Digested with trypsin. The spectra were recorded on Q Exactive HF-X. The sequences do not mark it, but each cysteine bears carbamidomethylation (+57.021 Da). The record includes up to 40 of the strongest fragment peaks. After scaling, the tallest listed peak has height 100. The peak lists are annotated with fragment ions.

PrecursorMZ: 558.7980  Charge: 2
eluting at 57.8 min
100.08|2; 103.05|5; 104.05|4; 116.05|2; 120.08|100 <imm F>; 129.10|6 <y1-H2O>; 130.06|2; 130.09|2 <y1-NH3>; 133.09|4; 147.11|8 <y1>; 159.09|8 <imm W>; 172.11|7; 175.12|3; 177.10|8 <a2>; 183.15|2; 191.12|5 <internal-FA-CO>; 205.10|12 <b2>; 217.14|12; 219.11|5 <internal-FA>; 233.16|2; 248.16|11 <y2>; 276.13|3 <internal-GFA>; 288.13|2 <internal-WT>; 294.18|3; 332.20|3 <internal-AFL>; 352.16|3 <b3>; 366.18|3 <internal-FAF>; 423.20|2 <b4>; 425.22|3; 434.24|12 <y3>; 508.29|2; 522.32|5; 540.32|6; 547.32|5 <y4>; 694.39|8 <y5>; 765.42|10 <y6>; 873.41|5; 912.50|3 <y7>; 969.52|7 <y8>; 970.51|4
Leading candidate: FGFAFLWTK 99%
PTMs: none; Elemental formula: C59H77N11O11; Monoisotopic mass: 1115.5804 Da; Mass error: +0.9 ppm; Explained intensity: 76%; Backbone bonds with an ion: 8 of 8; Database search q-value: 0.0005; Observed mass: 1115.581 Da